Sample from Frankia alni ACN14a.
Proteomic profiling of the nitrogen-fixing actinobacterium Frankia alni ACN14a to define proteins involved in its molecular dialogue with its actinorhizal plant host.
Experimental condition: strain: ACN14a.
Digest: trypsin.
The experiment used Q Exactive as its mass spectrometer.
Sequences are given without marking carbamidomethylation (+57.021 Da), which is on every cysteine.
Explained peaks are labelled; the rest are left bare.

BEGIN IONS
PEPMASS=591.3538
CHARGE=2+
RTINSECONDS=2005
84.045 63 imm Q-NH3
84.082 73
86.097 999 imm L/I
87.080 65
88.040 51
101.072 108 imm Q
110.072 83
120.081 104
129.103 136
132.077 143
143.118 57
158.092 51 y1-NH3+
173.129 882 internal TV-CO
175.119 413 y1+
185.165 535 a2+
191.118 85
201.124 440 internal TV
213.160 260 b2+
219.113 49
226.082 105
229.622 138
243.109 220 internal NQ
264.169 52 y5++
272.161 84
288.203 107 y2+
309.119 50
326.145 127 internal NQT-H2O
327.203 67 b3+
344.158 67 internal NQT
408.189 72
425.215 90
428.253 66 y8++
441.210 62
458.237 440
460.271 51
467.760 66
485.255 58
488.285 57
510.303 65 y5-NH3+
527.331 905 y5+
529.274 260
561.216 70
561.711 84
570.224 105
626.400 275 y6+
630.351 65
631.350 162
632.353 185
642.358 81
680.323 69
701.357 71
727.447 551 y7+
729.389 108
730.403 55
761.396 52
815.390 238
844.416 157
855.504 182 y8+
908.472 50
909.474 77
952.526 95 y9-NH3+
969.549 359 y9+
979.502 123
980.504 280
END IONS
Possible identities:
* IVNQTVPAALR | almost certain
PTMs: none; Chemical formula: C52H92N16O15; Share of listed intensity explained: 61%; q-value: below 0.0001; Organism: Frankia alni; Measured neutral mass: 1180.693 Da; Residues the ladder does not order: I1-V2, P7-A9
Probably mixed in: KALDGSQDIDSLAPGER (3+), giving y4+ 458.24, y5+ 529.27, y6+ 642.36, y7+ 729.39, b8+ 815.39, y8+ 844.42